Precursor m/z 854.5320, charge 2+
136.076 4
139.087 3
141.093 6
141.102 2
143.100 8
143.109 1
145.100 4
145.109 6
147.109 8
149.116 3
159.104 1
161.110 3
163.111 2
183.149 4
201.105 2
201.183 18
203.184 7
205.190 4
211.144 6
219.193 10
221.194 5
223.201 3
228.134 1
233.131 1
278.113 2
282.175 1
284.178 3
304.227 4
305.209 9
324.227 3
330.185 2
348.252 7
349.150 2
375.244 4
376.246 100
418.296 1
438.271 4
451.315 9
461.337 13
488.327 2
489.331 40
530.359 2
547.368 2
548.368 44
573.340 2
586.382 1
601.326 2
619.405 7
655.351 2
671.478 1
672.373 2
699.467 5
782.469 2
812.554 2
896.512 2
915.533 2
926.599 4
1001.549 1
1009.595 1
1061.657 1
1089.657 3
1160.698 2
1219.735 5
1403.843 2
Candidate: (+304.21)-AIPLLNYAPK(+304.21) (0.99)
Monoisotopic mass: 1707.0545 Da | Mass error: -2.9 ppm | Bond coverage: 9 of 9 | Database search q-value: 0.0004 | Precursor neutral mass: 1707.049 Da
Fragment matches: imm(Y) = 136.076, internal-IP-CO = 183.149, internal-IP = 211.144, internal-LN = 228.134, internal-NY = 278.113, cleaved tag = 305.209, internal-IPL = 324.227, a1 = 348.252, internal-NYA = 349.150, b1 = 376.246, internal-PLLN = 438.271, y1 = 451.315, a2 = 461.337, b2 = 489.331, y2-H2O = 530.359, y2 = 548.368, b3 = 586.382, y3 = 619.405, internal-PLLNYA = 672.373, b4 = 699.467, y4 = 782.469, b5 = 812.554, y5 = 896.512, b6 = 926.599, y6 = 1009.595, a7 = 1061.657, b7 = 1089.657, b8 = 1160.698, y8 = 1219.735

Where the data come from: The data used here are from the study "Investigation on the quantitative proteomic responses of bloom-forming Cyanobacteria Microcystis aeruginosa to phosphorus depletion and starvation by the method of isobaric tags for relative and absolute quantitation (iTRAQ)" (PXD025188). The sample was prepared from Microcystis aeruginosa. Sample conditions: strain: FACHB-905; material: cells; medium: BG-11 with varied phosphorus; time: 7 days; mixed conditions: phosphorus 5.4 mg/L (2 replicates), 0.054 mg/L (3 replicates), 0 mg/L (3 replicates); fraction: SCX fraction 5. The protease here was trypsin. Spectra from Q Exactive HF, fragmentation method HCD.